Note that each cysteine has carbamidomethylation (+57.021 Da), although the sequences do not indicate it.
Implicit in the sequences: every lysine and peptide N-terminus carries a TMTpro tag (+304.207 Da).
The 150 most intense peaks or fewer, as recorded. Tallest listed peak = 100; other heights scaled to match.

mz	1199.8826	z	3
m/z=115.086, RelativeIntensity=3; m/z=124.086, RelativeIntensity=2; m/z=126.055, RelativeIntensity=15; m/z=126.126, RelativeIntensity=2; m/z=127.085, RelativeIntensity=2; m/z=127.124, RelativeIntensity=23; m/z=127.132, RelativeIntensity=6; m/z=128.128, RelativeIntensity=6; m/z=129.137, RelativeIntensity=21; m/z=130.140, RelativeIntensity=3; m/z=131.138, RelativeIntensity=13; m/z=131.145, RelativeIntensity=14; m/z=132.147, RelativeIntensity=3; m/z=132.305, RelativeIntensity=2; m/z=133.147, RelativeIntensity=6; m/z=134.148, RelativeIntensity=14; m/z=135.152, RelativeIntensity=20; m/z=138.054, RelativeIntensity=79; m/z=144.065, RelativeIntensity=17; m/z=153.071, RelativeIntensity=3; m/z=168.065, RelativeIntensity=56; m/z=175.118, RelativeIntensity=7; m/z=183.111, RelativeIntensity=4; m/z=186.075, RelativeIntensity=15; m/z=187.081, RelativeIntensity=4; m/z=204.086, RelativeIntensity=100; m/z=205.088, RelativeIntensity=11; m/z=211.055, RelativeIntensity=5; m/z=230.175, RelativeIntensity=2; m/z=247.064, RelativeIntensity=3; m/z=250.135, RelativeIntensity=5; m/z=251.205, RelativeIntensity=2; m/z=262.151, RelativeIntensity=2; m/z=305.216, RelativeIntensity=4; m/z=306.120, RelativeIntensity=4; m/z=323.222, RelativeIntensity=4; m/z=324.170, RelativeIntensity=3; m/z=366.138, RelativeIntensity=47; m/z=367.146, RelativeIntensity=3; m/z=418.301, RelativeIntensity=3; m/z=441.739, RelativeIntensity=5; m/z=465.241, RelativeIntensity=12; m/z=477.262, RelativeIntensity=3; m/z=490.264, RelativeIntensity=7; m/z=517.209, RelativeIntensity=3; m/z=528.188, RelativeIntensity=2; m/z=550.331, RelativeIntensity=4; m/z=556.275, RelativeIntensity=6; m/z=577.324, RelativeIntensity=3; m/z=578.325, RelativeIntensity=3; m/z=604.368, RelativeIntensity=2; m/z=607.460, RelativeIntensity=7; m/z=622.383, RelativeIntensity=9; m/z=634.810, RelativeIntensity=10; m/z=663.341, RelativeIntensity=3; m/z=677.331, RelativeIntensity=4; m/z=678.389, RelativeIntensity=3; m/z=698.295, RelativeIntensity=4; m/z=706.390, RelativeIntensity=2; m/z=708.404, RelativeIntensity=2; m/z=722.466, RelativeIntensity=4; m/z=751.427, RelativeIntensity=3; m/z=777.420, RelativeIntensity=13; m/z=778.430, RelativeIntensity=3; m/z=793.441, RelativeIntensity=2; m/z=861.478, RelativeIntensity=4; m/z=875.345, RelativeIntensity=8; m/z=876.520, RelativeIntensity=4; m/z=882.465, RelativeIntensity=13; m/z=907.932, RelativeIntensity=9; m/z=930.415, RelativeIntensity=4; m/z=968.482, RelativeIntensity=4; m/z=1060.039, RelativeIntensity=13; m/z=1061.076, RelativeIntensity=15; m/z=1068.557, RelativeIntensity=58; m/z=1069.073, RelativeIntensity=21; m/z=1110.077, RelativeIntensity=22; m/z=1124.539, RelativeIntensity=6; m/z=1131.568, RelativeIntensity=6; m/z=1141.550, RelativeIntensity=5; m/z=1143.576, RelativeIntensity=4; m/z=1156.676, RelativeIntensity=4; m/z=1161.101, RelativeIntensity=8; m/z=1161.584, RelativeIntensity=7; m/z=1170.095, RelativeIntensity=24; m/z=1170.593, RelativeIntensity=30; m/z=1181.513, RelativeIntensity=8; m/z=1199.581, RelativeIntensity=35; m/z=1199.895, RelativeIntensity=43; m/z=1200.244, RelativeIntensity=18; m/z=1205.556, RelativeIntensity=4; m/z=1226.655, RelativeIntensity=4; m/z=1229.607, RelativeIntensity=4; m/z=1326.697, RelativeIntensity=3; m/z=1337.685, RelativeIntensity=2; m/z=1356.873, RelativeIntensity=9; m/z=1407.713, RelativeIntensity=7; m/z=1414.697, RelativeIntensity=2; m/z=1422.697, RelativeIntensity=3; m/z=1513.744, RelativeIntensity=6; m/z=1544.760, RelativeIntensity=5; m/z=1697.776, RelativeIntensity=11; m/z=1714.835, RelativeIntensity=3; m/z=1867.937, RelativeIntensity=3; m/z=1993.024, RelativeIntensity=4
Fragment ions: 622.383 [y(3)], 751.427 [y(4)], 882.465 [y(5)], 441.739 [y(5)++], 465.241 [b(1)], 578.325 [b(2)], 706.390 [b(3)], 777.420 [b(4)], 1141.550 [b(7)], 604.368 [y(3)-H2O], 1124.539 [b(7)-NH3], 550.331 [a(2)], 678.389 [a(3)], 138.054 [ox HexNAc fragment], 144.065 [ox HexNAc fragment], 168.065 [ox HexNAc-2H2O], 186.075 [ox HexNAc-H2O], 204.086 [ox HexNAc], 366.138 [ox HexHexNAc], 528.188 [ox Hex2HexNAc], 1068.557 [Y0++], 1170.095 [Y1++], 305.216 [cleaved tag], 126.126 [reporter], 127.124 [reporter], 127.132 [reporter], 128.128 [reporter], 129.137 [reporter], 130.140 [reporter], 131.138 [reporter], 131.145 [reporter], 132.147 [reporter], 133.147 [reporter], 134.148 [reporter], 135.152 [reporter], 187.081 [ox HexNAc-H2O 13C], 205.088 [ox HexNAc 13C], 778.430 [b(4) 13C], 1170.593 [Y1++ 13C]
Candidate: CIQAN(HexNAc4Hex4)YSLMENGK as its M+1 isotope
Confidence in the match: 0.90
Other possibilities: none in contention
Theoretical neutral mass: 3595.6288 Da
Matched intensity: 60%
Cleavages seen: 8 of 12
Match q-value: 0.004
Species: Homo sapiens
Precursor neutral mass: 3596.626 Da (M+1 peak)

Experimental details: The sample analysed here came from Homo sapiens. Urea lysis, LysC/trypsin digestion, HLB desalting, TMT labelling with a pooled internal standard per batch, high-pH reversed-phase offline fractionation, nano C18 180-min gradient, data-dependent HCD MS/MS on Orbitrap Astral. Conditions of this sample: run type: fraction series; material: spinal cord tissue; extract: high-pH reversed-phase peptide fraction; fraction: 86. The sample was digested using trypsin. Mass spectrometer Orbitrap Astral, fragmentation HCD.